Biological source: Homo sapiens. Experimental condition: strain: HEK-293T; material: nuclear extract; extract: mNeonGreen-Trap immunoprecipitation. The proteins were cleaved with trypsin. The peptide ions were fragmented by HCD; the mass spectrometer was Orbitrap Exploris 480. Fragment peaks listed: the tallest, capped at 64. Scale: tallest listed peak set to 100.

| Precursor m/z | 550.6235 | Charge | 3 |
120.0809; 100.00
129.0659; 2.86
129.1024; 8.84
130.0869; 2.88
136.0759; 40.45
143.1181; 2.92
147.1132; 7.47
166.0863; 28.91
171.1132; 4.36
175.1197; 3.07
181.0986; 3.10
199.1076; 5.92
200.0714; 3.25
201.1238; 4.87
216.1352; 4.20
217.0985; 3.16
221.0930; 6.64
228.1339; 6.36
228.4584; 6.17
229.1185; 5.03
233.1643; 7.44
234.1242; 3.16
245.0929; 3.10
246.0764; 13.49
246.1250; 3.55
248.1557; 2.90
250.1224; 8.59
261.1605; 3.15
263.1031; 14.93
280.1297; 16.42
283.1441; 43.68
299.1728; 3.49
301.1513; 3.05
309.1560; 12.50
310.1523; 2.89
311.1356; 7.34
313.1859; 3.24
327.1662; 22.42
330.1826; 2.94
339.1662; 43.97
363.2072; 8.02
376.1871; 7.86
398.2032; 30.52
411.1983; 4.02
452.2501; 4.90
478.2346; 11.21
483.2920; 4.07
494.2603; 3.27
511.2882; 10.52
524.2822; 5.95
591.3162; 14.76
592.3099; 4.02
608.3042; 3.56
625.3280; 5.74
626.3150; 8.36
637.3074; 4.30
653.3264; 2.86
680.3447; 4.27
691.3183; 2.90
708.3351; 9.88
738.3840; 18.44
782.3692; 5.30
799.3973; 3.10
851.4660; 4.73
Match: QNKGIEELFLDLCK (near certain, 99%)
Chemical formula: C73H120N18O23S
Calculated monoisotopic mass: 1648.8494 Da
Share of listed intensity explained: 36%
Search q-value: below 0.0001
Measured neutral mass: 1648.849 Da
Identified fragments:
120.0809,immonium F
129.1024,y1-H2O
130.0869,y1-NH3
147.1132,y1
250.1224,y2
327.1662,b6-NH3^2+
363.2072,y3
376.1871,int FLD
411.1983,b4-NH3
478.2346,y4
524.2822,b5-NH3
591.3162,y5
653.3264,b6-NH3
738.3840,y6
782.3692,b7-NH3
799.3973,b7
851.4660,y7